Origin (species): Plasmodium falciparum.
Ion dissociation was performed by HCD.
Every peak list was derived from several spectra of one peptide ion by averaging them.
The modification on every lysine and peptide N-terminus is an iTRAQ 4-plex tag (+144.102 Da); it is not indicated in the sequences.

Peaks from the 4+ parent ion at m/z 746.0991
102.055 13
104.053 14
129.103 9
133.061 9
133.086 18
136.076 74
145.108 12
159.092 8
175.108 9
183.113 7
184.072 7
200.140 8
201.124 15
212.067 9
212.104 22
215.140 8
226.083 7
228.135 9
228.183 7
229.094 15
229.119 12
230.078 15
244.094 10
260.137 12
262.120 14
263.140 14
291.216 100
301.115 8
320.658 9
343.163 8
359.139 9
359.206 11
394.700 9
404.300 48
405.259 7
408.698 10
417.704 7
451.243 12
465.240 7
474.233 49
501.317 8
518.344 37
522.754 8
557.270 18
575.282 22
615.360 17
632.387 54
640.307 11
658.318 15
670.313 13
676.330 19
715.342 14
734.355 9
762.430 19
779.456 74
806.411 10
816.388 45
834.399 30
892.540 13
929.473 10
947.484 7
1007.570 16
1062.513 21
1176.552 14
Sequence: DVDTTGTLDNYGM(ox)GNEMDIFNNLK
Confidence: 0.55
Could also be: DVDTTGTLDNYGMGNEM(ox)DIFNNLK 0.45
The doubt is over which residue is modified.
Source protein: Serine-repeat antigen protein 5 (SERA5, Q9TY95)
Fragment matches for the leading candidate: 102.055 -> imm(E) | 104.053 -> imm(M) | 136.076 -> imm(Y) | 145.108 -> tag ion | 200.140 -> internal-NL-CO | 201.124 -> internal-LD-CO | 215.140 -> internal-TL | 226.083 -> internal-NE-H2O | 228.135 -> internal-NL | 229.094 -> internal-NN | 229.119 -> internal-LD | 230.078 -> internal-DN | 244.094 -> internal-NE | 260.137 -> b1 | 262.120 -> internal-FN | 291.216 -> y1 | 301.115 -> internal-GNE | 343.163 -> internal-LDN | 359.206 -> b2 | 404.300 -> y2 | 474.233 -> b3 | 501.317 -> y3-NH3 | 518.344 -> y3 | 557.270 -> b4-H2O | 575.282 -> b4 | 615.360 -> y4-NH3 | 632.387 -> y4 | 658.318 -> b5-H2O | 676.330 -> b5 | 715.342 -> b6-H2O | 762.430 -> y5-NH3 | 779.456 -> y5 | 806.411 -> a7 | 816.388 -> b7-H2O | 834.399 -> b7 | 892.540 -> y6 | 929.473 -> b8-H2O | 947.484 -> b8 | 1007.570 -> y7 | 1062.513 -> b9 | 1176.552 -> b10